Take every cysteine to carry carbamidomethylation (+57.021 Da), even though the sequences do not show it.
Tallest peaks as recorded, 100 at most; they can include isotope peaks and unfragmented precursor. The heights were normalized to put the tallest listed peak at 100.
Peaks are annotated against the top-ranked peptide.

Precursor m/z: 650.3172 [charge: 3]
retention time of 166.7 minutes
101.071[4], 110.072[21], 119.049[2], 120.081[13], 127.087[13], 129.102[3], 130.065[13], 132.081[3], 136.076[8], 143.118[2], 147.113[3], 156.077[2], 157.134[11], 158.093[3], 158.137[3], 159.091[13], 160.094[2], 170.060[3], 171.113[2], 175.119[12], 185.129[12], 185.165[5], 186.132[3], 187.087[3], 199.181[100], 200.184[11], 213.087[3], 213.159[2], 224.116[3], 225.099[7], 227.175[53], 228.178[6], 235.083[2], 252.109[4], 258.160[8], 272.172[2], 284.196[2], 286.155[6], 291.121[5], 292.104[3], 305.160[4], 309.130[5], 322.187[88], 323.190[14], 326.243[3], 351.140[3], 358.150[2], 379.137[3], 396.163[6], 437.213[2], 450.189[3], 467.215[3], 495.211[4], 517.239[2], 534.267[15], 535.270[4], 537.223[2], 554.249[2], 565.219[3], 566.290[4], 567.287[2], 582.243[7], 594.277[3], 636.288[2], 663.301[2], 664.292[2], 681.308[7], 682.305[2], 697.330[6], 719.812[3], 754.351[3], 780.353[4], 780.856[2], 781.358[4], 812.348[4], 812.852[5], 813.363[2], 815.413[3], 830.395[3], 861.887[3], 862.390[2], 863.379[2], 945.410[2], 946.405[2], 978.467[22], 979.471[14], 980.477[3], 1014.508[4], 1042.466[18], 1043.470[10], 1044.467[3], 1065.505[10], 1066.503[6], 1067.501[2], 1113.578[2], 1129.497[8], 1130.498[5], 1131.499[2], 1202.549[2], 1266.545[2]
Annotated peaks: 110.07 = imm. H, 120.08 = imm. F, 136.08 = imm. Y, 158.09 = y1-NH3, 159.09 = imm. W, 160.09 = imm. W isotope, 175.12 = y1, 185.17 = int(IV-CO), 199.18 = a2, 200.18 = a2 isotope, 213.09 = int(PD), 213.16 = int(IV), 224.12 = int(NH-CO), 225.10 = int(HS), 227.18 = b2, 228.18 = b2 isotope, 252.11 = int(NH), 258.16 = int(VW-CO), 286.16 = int(VW), 305.16 = y2-NH3, 309.13 = int(GNH), 322.19 = y2, 323.19 = y2 isotope, 326.24 = b3, 358.15 = int(WGN), 396.16 = int(GNHS), 437.21 = y3, 495.21 = int(WGNH), 517.24 = y4-NH3, 534.27 = y4, 535.27 = y4 isotope, 697.33 = y5, 780.35 = y13-CH4SO^2+, 780.86 = y13-CH4SO^2+ isotope, 781.36 = y13-CH4SO^2+ 2nd isotope, 812.35 = y13^2+, 812.85 = y13^2+ isotope, 861.89 = y14^2+, 862.39 = y14^2+ isotope, 945.41 = y7, 946.41 = y7 isotope, 978.47 = y8-CH4SO, 979.47 = y8-CH4SO isotope, 980.48 = y8-CH4SO 2nd isotope, 1042.47 = y8, 1043.47 = y8 isotope, 1044.47 = y8 2nd isotope, 1065.51 = y9-CH4SO, 1066.50 = y9-CH4SO isotope, 1067.50 = y9-CH4SO 2nd isotope, 1129.50 = y9, 1130.50 = y9 isotope, 1131.50 = y9 2nd isotope, 1202.55 = y10-CH4SO, 1266.55 = y10
Candidate: LIVWGNHSPTM[Oxidation]YPDFR (99%)
Modifications: oxidation on M11; Elemental formula: C90H129N23O24S; Calculated monoisotopic mass: 1947.9302 Da; Error: -0.2 ppm; Explained intensity: 77%; Cleavages seen: 11 of 15; From protein: Malate dehydrogenase (mdh, Q7WD94); Residues: 184-199; Protein's organism: Bordetella bronchiseptica; Measured neutral mass: 1947.930 Da; Residues whose order the peaks leave open: W4-N6, T10-M11

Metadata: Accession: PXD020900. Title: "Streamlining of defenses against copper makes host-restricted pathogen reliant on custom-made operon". Species of origin: Bordetella bronchiseptica. Sample conditions: material: cells; medium: Stainer-Scholte medium. The peptides result from digestion with trypsin. Measured on Q Exactive.